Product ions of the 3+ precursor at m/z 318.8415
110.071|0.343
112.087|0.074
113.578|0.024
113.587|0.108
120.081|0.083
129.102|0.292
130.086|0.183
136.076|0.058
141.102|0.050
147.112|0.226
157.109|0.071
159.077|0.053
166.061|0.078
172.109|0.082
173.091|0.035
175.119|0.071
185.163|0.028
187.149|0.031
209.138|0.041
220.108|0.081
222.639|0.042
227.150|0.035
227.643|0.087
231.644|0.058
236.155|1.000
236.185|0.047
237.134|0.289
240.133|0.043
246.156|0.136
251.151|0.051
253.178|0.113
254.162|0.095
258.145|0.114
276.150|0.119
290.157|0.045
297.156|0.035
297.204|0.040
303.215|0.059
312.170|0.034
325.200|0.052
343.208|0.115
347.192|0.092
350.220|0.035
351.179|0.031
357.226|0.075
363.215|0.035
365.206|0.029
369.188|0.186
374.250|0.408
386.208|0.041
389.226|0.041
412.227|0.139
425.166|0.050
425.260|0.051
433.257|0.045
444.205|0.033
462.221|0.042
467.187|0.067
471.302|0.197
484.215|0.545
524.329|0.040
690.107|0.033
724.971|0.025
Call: RPDDPARK
Estimated probability: 0.99
PTMs: none
Chemical formula: C39H67N15O13
Calculated mass: 953.5043 Da
Backbone bonds with an ion: 6 of 7
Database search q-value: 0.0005
Neutral mass: 953.503 Da
Explained peaks: 112.087 [imm(R-17)], 129.102 [y1-18], 130.086 [y1-17], 147.112 [y1], 227.643 [y4-17^2], 236.155 [y4^2], 237.134 [b2-17], 254.162 [b2], 303.215 [y2], 325.200 [internal PAR], 351.179 [y6^2], 357.226 [y3-17], 369.188 [b3], 374.250 [y3], 425.166 [internal PDDP], 467.187 [b4-17], 471.302 [y4], 484.215 [b4]

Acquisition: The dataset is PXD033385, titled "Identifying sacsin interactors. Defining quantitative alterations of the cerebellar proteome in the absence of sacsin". Species listed for the study: Homo sapiens and Mus musculus. Conditions of this sample: strain: C57BL/6; material: cerebellum; genotype: Sacs knockout; extract: whole tissue lysate (8 M urea); method: Orbitrap Exploris 480. Cleaved with trypsin. Fragmentation | HCD.